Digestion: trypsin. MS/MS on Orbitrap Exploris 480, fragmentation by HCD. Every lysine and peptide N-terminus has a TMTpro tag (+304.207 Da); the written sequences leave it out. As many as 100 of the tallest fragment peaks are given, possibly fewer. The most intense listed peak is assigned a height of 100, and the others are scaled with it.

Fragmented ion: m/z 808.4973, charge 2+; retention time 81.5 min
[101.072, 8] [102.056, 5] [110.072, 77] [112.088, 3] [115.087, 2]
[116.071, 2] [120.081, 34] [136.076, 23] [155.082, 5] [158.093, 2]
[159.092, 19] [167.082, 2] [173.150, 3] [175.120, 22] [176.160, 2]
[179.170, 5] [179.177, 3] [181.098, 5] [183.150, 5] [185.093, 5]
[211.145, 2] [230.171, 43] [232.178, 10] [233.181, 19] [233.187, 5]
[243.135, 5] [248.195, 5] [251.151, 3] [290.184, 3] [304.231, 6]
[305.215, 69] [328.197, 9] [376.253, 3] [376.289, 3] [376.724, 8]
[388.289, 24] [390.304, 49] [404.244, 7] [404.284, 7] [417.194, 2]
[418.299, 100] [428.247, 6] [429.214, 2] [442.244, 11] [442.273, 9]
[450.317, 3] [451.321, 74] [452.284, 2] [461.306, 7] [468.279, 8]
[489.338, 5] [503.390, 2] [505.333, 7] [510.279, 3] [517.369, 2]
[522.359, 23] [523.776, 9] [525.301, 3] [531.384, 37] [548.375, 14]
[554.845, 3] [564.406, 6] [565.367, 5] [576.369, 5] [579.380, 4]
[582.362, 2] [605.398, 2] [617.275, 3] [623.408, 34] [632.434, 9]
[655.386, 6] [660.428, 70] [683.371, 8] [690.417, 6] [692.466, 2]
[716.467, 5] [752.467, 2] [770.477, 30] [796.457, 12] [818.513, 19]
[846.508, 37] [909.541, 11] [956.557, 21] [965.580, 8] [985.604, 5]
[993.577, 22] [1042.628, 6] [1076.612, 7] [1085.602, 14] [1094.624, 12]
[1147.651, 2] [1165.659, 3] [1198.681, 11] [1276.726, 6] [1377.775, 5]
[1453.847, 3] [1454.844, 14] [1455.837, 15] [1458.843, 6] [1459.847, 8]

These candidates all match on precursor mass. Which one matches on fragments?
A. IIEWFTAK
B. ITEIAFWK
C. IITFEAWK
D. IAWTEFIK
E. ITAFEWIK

The peptide is IIEWFTAK (A).

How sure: good, 90%
Ions assigned: 102.056 immonium E; 120.081 immonium F; 159.092 immonium W; 243.135 internal IE; 305.215 whole tag; 390.304 a1; 418.299 b1; 429.214 internal IEW; 451.321 y1; 503.390 a2; 505.333 y2-NH3; 522.359 y2; 531.384 b2; 605.398 y3-H2O; 623.408 y3; 632.434 a3; 660.428 b3; 752.467 y4-H2O; 770.477 y4; 818.513 a4; 846.508 b4; 956.557 y5; 965.580 a5; 993.577 b5; 1076.612 b6-H2O; 1085.602 y6; 1094.624 b6; 1147.651 b7-H2O; 1165.659 b7; 1198.681 y7